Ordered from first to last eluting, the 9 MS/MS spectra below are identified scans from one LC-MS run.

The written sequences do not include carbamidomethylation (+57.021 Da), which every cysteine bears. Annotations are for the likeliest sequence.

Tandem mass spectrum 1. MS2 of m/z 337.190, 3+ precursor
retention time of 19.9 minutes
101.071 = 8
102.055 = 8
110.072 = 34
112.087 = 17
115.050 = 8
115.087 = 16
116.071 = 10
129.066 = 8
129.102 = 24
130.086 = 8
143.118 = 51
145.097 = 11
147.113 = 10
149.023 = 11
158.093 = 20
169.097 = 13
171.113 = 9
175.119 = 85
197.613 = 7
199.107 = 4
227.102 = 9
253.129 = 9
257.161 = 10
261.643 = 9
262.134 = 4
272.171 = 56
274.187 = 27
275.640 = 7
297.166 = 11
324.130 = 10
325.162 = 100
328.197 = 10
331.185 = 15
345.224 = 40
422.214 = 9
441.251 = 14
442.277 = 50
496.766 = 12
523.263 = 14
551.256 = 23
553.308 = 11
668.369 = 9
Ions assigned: 101.071 a1; 102.055 E immonium; 112.087 R-NH3 immonium; 143.118 int(AV-CO); 158.093 a2; 169.097 int(PA); 171.113 int(AV); 175.119 y1; 199.107 int(PE-CO); 227.102 int(PE); 257.161 y2-NH3; 274.187 y2; 275.640 b5-H2O^2+; 325.162 b3-NH3; 328.197 y3-NH3; 331.185 parent-H2O^3+; 345.224 y3; 422.214 b4-NH3; 441.251 y8^2+; 442.277 y4; 551.256 b5-NH3; 553.308 y5-H2O; 668.369 y6
Putative peptide: QGRPEPAVR
Match confidence: 99%
Modified residues: none
Calculated monoisotopic mass: 1008.5465 Da
Backbone bonds with an ion: 6 of 8
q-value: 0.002
From protein: TPR repeat-containing protein Synpcc7942_0270 (Synpcc7942_0270, P42460)
Position in protein: 237-245
Taxon: Synechococcus elongatus
Neutral mass: 1008.548 Da

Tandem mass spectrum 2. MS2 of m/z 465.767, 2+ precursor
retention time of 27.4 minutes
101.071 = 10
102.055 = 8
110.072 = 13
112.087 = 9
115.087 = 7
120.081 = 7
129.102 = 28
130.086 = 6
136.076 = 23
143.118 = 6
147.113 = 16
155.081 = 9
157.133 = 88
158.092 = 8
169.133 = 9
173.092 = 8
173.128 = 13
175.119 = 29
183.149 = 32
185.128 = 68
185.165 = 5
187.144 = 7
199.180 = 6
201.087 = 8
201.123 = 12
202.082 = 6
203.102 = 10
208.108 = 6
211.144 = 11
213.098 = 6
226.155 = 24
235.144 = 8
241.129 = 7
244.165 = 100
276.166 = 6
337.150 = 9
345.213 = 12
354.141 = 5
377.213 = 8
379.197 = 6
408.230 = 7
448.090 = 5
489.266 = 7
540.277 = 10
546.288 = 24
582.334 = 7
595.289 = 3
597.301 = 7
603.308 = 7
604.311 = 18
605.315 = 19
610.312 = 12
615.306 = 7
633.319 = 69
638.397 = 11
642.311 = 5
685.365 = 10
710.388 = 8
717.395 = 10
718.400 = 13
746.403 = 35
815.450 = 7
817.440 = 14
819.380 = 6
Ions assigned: 129.102 y1-H2O; 130.086 y1-NH3; 147.113 y1; 157.133 a2; 173.128 int(LS-CO); 185.128 b2; 201.123 int(LS); 202.082 int(SGG); 226.155 y2-H2O; 244.165 y2; 345.213 y3; 489.266 y5; 546.288 y6; 615.306 y7-H2O; 633.319 y7; 746.403 y8; 817.440 y9
Putative peptide: LALSGGSTPK
Match confidence: 99%
Modified residues: none
Calculated monoisotopic mass: 929.5182 Da
Backbone bonds with an ion: 8 of 9
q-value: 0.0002
Neutral mass: 929.519 Da

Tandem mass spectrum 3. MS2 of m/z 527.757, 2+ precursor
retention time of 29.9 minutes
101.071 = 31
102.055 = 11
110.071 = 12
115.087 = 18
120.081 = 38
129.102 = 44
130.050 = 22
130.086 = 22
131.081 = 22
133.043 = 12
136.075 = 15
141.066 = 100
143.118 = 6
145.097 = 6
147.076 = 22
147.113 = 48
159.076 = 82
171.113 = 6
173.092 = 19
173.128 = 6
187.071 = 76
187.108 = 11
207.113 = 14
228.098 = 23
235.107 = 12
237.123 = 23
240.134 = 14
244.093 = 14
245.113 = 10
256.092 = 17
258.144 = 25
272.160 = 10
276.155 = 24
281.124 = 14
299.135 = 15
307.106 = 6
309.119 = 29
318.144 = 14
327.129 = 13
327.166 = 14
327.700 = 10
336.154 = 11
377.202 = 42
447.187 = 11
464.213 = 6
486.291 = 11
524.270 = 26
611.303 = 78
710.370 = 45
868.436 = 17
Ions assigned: 102.055 E immonium; 120.081 F immonium; 129.102 y1-H2O; 130.086 y1-NH3; 147.113 y1; 159.076 a2; 187.071 b2; 187.108 int(VS); 207.113 int(SF-CO); 235.107 int(SF); 244.093 b3; 258.144 y2-H2O; 276.155 y2; 318.144 int(SFT-H2O); 327.129 b4-H2O; 336.154 int(SFT); 377.202 y3; 524.270 y4; 611.303 y5; 710.370 y6; 868.436 y8
Putative peptide: ADGTVSFTEK
Match confidence: 99%
Modified residues: none
Calculated monoisotopic mass: 1053.4979 Da
Backbone bonds with an ion: 8 of 9
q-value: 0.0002
From protein: Photosystem II extrinsic protein O (psbO, P11472)
Position in protein: 117-126
Taxon: Synechococcus elongatus
Neutral mass: 1053.499 Da

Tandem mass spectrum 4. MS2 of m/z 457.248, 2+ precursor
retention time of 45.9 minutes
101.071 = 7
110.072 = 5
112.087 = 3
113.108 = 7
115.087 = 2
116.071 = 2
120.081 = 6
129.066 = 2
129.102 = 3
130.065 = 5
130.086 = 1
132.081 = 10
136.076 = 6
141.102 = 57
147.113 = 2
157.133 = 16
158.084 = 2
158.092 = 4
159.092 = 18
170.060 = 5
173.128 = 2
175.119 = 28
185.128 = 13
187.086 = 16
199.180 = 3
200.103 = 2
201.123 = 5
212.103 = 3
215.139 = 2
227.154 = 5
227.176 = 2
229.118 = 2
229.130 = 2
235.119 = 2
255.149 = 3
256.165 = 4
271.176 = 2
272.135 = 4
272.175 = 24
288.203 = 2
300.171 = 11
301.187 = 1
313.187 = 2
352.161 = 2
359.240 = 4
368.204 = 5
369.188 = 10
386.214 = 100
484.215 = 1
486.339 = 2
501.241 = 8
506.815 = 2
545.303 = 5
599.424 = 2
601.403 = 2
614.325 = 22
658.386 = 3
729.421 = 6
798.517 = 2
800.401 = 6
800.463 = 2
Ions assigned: 112.087 R-NH3 immonium; 158.092 y1-NH3; 159.092 W immonium; 175.119 y1; 201.123 int(LD-CO); 212.103 int(PN); 229.118 int(LD); 272.135 y2-NH3; 272.175 a2; 300.171 b2; 368.204 y3-H2O; 369.188 y3-NH3; 386.214 y3; 484.215 y4-NH3; 501.241 y4; 614.325 y5; 800.401 y6
Putative peptide: LWLDPNR
Match confidence: 99%
Modified residues: none
Calculated monoisotopic mass: 912.4818 Da
Backbone bonds with an ion: 5 of 6
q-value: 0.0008
Neutral mass: 912.481 Da

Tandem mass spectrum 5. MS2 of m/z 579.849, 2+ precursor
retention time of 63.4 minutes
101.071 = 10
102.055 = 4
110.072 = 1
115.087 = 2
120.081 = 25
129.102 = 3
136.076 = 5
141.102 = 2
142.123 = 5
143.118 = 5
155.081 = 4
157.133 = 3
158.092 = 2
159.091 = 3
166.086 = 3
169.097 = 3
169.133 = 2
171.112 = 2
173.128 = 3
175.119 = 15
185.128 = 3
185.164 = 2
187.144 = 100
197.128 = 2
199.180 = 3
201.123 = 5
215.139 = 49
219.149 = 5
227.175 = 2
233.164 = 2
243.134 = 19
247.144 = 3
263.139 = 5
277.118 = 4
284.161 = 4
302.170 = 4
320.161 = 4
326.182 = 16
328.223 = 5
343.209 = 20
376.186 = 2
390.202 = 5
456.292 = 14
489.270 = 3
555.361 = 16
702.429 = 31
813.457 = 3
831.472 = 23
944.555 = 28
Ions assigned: 102.055 E immonium; 120.081 F immonium; 141.102 int(PA-CO); 158.092 y1-NH3; 169.097 int(PA); 175.119 y1; 187.144 a2; 197.128 b2-H2O; 199.180 int(IL-CO); 215.139 b2; 219.149 int(FV-CO); 227.175 int(IL); 243.134 int(LE); 247.144 int(FV); 277.118 int(EF); 326.182 y3-NH3; 328.223 b3; 343.209 y3; 376.186 int(EFV); 390.202 int(LEF); 456.292 y4; 489.270 int(LEFV); 555.361 y5; 702.429 y6; 813.457 y7-H2O; 831.472 y7; 944.555 y8
Putative peptide: TILEFVIPAR
Match confidence: 99%
Modified residues: none
Calculated monoisotopic mass: 1157.6808 Da
Backbone bonds with an ion: 7 of 9
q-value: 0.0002
Neutral mass: 1157.683 Da

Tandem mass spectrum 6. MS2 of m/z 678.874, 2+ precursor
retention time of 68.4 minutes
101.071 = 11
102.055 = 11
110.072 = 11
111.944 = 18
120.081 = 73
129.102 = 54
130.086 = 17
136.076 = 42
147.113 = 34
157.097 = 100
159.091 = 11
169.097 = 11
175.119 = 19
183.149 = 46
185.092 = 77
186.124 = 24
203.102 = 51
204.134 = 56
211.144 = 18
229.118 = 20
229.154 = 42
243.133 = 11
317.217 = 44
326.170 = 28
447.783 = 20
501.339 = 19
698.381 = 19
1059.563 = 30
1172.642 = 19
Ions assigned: 101.071 Q immonium; 129.102 y1-H2O; 130.086 y1-NH3; 147.113 y1; 157.097 a2; 183.149 int(PL-CO); 185.092 b2; 186.124 y2-H2O; 204.134 y2; 211.144 int(PL); 229.118 int(LD); 317.217 y3; 326.170 int(PLD); 501.339 y5; 1059.563 y10; 1172.642 y11
Putative peptide: SPLDDSLQAILGK
Match confidence: 99%
Modified residues: none
Calculated monoisotopic mass: 1355.7296 Da
Backbone bonds with an ion: 6 of 12
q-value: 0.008
From protein: Helicase HerA central domain-containing protein (Synpcc7942_0981, Q31PK8)
Position in protein: 51-63
Taxon: Synechococcus elongatus
Neutral mass: 1355.733 Da

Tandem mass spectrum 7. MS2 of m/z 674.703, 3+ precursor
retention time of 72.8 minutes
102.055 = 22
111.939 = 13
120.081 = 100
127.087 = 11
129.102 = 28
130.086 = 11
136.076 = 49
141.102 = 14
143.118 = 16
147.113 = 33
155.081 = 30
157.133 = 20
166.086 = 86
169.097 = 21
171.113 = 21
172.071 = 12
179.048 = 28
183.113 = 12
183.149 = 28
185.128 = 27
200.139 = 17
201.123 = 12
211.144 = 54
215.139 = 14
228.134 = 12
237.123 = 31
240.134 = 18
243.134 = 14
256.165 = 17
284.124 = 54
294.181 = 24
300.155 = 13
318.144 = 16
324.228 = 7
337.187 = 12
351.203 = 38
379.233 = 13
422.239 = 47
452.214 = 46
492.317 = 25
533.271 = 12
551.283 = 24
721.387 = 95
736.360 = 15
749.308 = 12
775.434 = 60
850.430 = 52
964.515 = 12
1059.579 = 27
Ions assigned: 102.055 E immonium; 120.081 F immonium; 129.102 y1-H2O; 130.086 y1-NH3; 141.102 int(PA-CO); 143.118 int(LG-CO); 147.113 y1; 169.097 int(PA); 171.113 int(LG); 172.071 int(GN); 183.149 a2; 200.139 int(NL-CO); 211.144 b2; 215.139 int(LE-CO); 228.134 int(NL); 240.134 int(APA); 243.134 int(LE); 284.124 int(PAD); 294.181 y2; 300.155 int(ADL); 324.228 b3; 337.187 int(PAPA); 351.203 y3; 379.233 int(PIPA); 422.239 y4; 452.214 int(PAPAD); 492.317 b5; 533.271 y5-H2O; 551.283 y5; 721.387 y7; 775.434 b8; 850.430 y8; 1059.579 b11
Putative peptide: IPIPAPADLGNLEGLEAGFK
Match confidence: 99%
Modified residues: none
Calculated monoisotopic mass: 2021.0833 Da
Backbone bonds with an ion: 12 of 19
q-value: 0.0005
Neutral mass: 2021.087 Da

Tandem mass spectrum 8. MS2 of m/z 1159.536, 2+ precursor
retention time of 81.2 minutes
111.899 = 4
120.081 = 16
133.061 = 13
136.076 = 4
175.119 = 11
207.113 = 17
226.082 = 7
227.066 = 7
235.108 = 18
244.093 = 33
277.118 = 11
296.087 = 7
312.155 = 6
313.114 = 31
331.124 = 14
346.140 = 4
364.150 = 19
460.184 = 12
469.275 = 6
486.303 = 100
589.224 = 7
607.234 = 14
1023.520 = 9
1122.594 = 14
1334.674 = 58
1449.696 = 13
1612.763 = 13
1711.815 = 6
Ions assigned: 120.081 F immonium; 136.076 Y immonium; 175.119 y1; 207.113 int(SF-CO); 226.082 b2-H2O; 227.066 b2-NH3; 235.108 int(SF); 244.093 b2; 277.118 int(FE); 312.155 int(PDV); 313.114 b3-H2O; 331.124 b3; 346.140 int(SFE-H2O); 364.150 int(SFE); 460.184 b4-H2O; 469.275 y4-NH3; 486.303 y4; 589.224 b5-H2O; 607.234 b5; 1023.520 y8; 1122.594 y9; 1334.674 y11; 1449.696 y12; 1612.763 y13
Putative peptide: DQSFEVYDPDVFFQDPLTR
Match confidence: 99%
Modified residues: none
Calculated monoisotopic mass: 2317.0539 Da
Backbone bonds with an ion: 10 of 18
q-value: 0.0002
From protein: SnoaL-like domain-containing protein (Synpcc7942_1258, Q31NT1)
Position in protein: 22-40
Taxon: Synechococcus elongatus
Neutral mass: 2317.057 Da

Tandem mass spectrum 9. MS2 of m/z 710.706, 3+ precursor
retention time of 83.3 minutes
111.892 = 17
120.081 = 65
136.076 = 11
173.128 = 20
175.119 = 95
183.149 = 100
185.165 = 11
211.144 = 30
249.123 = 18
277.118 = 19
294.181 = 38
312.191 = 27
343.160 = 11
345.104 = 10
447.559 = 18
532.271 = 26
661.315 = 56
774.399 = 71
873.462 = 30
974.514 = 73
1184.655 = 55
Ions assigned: 120.081 F immonium; 175.119 y1; 183.149 int(IP-CO); 211.144 int(IP); 249.123 a2; 277.118 b2; 294.181 int(PIT-H2O); 312.191 int(PIT); 343.160 int(NDL); 345.104 int(DND); 532.271 y4; 661.315 y5; 774.399 y6; 873.462 y7; 974.514 y8; 1184.655 y10
Putative peptide: FEDNDLVIPITVIEEIDR
Match confidence: 90%
Modified residues: none
Calculated monoisotopic mass: 2129.0892 Da
Backbone bonds with an ion: 8 of 17
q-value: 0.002
Neutral mass: 2129.096 Da

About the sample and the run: Sample from Synechococcus elongatus PCC 7942 = FACHB-805. The study examines how thylakoid membranes and photosynthetic complexes are formed in the cyanobacterium Synechococcus elongatus PCC 7942. Thylakoid biogenesis was modulated by light: cultures were grown 14 days under growth light or high light, then the high-light culture was moved to low light for 5 days. Thylakoid membrane proteomes were compared across these stages by label-free quantification. enzyme=trypsin. Tandem mass spectra were obtained on Q Exactive.